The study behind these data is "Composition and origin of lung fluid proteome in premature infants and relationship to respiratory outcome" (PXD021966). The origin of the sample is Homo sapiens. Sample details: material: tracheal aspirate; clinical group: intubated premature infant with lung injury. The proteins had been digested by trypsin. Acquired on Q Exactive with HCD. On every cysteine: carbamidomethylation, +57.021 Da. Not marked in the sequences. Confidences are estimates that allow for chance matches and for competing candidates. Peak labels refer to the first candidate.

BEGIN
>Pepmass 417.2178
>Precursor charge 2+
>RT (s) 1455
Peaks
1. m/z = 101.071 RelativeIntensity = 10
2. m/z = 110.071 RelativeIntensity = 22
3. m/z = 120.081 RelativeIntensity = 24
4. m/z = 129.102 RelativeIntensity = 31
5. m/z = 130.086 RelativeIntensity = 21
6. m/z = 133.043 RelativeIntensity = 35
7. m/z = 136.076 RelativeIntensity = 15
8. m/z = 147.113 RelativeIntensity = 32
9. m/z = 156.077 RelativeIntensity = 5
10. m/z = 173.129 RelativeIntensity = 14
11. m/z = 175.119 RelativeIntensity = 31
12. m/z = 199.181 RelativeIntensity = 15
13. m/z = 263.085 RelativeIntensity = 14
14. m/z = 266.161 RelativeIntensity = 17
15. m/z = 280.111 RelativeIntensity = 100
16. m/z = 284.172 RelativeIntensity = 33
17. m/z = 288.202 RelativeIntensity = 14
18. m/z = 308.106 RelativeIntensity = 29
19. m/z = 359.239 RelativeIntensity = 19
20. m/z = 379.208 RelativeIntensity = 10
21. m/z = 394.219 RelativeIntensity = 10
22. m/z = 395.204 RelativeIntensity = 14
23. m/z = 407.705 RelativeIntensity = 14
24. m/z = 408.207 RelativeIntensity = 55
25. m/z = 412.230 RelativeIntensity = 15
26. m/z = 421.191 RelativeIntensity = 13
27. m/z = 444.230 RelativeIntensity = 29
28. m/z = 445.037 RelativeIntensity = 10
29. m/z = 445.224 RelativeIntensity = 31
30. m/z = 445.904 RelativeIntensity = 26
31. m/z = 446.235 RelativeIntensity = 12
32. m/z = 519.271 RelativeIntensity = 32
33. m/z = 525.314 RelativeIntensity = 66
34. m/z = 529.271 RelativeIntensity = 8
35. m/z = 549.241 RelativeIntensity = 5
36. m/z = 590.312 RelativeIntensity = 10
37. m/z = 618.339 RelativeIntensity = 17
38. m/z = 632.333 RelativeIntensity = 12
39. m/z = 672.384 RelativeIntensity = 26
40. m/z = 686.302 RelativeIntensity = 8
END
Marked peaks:
- y(1), 175.119
- y(2), 288.202
- y(3), 359.239
- y(4), 519.271
- y(5), 618.339
- a(1), 101.071
- imm. C(cam), 133.043
Match: QSVCALR
Probability correct: 99%
Modifications: only the fixed ones | Elemental formula: C33H60N12O11S | Intensity explained: 17% | Bond coverage: 5 of 6 | Protein: Alpha-2-macroglobulin (A2M, P01023) | Protein positions: 592-598 | Peptide ends: one end was not made by the enzyme | Residues whose order the peaks leave open: Q1-S2